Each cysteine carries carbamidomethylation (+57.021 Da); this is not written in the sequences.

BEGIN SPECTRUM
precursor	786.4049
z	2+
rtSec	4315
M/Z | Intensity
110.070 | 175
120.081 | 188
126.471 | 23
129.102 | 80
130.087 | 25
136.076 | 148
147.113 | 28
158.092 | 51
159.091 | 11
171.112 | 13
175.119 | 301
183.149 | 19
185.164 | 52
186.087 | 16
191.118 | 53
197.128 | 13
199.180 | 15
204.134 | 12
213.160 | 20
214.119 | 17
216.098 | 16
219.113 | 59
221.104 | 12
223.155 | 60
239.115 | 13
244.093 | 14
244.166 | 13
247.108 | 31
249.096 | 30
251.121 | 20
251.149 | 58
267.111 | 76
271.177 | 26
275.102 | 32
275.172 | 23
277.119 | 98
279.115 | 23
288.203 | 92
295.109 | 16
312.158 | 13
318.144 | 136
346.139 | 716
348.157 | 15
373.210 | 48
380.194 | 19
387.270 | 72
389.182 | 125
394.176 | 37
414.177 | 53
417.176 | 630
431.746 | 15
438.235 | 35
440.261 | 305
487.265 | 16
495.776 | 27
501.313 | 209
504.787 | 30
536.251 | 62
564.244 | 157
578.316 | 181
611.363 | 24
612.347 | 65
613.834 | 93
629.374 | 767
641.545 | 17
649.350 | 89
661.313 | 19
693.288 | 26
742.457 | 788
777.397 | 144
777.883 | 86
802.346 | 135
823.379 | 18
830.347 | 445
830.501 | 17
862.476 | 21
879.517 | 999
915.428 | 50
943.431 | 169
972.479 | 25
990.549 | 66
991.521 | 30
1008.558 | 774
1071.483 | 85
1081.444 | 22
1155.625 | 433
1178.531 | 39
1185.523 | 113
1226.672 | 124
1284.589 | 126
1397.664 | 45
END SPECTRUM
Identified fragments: 110.070 Imm-H; 120.081 Imm-F; 136.076 Imm-Y; 158.092 y1-NH3; 175.119 y1; 185.164 int. VL-CO; 191.118 int. AF-CO; 213.160 int. VL; 214.119 int. NV; 219.113 int. AF; 223.155 int. HI-CO; 239.115 int. EH-CO; 247.108 a2; 249.096 int. EH-H2O; 251.149 int. HI; 267.111 int. EH; 271.177 y2-NH3; 275.102 b2; 277.119 int. FE; 288.203 y2; 318.144 a3; 346.139 b3; 348.157 int. AFE; 380.194 int. EHI; 387.270 y3; 389.182 a4; 414.177 int. FEH; 417.176 b4; 431.746 y7-NH3(2+); 440.261 y7(2+); 495.776 y8-H2O(2+); 501.313 y4; 504.787 y8(2+); 536.251 b9(2+); 564.244 b5; 578.316 y9(2+); 612.347 y5-NH3; 613.834 y10(2+); 629.374 y5; 649.350 y11(2+); 693.288 b6; 742.457 y6; 777.397 parent-H2O(2+); 777.883 parent-NH3(2+); 802.346 a7; 830.347 b7; 879.517 y7; 943.431 b8; 990.549 y8-H2O; 991.521 y8-NH3; 1008.558 y8; 1071.483 b9; 1155.625 y9; 1185.523 b10; 1226.672 y10; 1284.589 b11
What it could be:
- [Gln->pyro-Glu]-QYAAFEHIQNVLR (secure)
PTMs: cyclisation to pyroglutamate on the N-terminus
Error: +3.8 ppm
Backbone bonds with an ion: 11 of 12
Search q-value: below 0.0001
Species: Sordaria macrospora
Stretches of unproven order: Q1-Y2

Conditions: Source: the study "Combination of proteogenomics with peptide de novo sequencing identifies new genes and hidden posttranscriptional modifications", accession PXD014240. Sample organism: Sordaria macrospora. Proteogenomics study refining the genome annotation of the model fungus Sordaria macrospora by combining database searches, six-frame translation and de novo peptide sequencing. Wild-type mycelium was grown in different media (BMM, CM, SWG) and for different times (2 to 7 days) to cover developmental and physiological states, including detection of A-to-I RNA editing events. Conditions of this sample: strain: R19027 (wild type); genotype: wild type; genome: PRJNA391581; material: mycelium; time: 7 days; medium: BMM liquid medium; method: trypsin digestion, pH 8. The enzyme used for digestion was trypsin.